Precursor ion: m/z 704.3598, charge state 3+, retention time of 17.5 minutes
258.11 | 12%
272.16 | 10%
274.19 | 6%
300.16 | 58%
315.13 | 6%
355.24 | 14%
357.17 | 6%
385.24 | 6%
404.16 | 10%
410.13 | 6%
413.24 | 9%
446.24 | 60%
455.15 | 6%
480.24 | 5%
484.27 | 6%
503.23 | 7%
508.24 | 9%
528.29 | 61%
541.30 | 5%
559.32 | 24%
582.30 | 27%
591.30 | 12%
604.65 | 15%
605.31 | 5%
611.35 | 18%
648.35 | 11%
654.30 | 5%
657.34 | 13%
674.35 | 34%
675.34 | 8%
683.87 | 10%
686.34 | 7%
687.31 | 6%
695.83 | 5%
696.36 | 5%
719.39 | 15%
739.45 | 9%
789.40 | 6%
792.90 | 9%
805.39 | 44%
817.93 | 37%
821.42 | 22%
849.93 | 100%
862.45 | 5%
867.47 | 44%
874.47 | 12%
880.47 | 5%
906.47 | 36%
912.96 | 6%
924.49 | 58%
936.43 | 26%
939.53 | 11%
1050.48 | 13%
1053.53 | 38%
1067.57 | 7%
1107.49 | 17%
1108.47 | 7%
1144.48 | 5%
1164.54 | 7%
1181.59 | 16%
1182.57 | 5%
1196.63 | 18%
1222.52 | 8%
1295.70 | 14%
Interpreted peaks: 611.35 (y6), 739.45 (y7 +K), 939.53 (y9 +AE), 1196.63 (y11 +EQ), 1295.70 (y12 +V), 648.35 (y12^2), 683.87 (y13^2 +A), 719.39 (y14^2 +A), 792.90 (y15^2 +M[+15.9949]), 821.42 (y16^2 +G), 849.93 (y17^2 +G), 906.47 (y18^2 +L), 604.65 (y18^3), 300.16 (b3 +GEI), 413.24 (b4 +L), 817.93 (y17-CH4SO^2), 874.47 (y18-CH4SO^2), 272.16 (a3), 385.24 (a4)
Putative IDs:
1) GEILGGM[+15.9949]AAVEQAEKPAAQPK | strong
Modified residues: oxidation on M7 | Molecular formula: C90H151N25O31S | Calculated monoisotopic mass: 2110.0729 Da | Precursor mass error: -7.2 ppm | Bond coverage: 11 of 20 | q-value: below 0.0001 | Measured neutral mass: 2110.058 Da | Residues the ladder does not order: G1-I3, E11-Q12, A13-E14, P16-K21
Probable second peptide in the scan: LLQEGPLEPQQR [z=2] - 355.24 (b3), 528.29 (y4), 541.30 (b5), 867.47 (y7), 880.47 (b8), 924.49 (y8), 1053.53 (y9), 1181.59 (y10)

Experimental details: Protease used: trypsin. Peptides were fragmented with HCD and the spectra were recorded on Orbitrap Exploris 480.